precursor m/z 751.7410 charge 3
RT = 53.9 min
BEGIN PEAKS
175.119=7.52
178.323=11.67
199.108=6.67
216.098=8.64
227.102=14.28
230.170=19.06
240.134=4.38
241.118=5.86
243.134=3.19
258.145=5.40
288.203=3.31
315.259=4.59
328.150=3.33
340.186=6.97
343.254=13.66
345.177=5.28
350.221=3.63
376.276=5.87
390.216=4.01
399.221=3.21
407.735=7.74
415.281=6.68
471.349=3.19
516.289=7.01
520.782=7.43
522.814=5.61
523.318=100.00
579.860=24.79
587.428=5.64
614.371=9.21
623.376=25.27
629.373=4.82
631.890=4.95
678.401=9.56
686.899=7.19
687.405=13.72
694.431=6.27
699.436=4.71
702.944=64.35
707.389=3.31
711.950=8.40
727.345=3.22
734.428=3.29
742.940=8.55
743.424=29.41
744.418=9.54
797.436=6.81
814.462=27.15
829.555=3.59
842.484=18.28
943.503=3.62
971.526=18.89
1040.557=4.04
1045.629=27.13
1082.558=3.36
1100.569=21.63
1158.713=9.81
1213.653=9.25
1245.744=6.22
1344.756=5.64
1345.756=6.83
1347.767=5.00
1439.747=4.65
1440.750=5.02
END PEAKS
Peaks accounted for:
m/z 175.119: y1 +R
m/z 288.203: y2 +I
m/z 516.289: y4 +NN
m/z 629.373: y5 +L
m/z 842.484: y7 +VN
m/z 971.526: y8 +E
m/z 1100.569: y9 +E
m/z 1213.653: y10 +L
m/z 1439.747: y12 +PE
m/z 471.349: b2 +IK[TMT6plex]
m/z 699.436: b4 +NN
m/z 350.221: b4++
m/z 814.462: b5 +D
m/z 407.735: b5++
m/z 1040.557: b7 +PE
m/z 520.782: b7++
m/z 1082.558: y9-H2O
m/z 797.436: b5-NH3
m/z 399.221: b5-NH3++
m/z 340.186: int. PEL
m/z 230.170: cleaved tag
m/z 1440.750: y12 M+1
Possible peptides:
#1 IK[TMT6plex]NNDPELEEVNLNNIR, very strong
Mods: a TMT 6/10/11-plex tag on K2
Intensity explained: 28%
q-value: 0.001
Taxon: Mus musculus
Residues whose order the peaks leave open: I1-K2, P6-E7, V11-N12

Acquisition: Derived from Mus musculus. Experimental condition: strain: C57BL/6J; material: quadriceps muscle; extract: TiO2 phosphopeptide enrichment (acetyl-lysine flow-through); sex: male; mixed groups: young, aged, aged + Corylin, pooled reference. Enzymatic digestion was performed using trypsin. For these measurements the instrument was Orbitrap Fusion Lumos.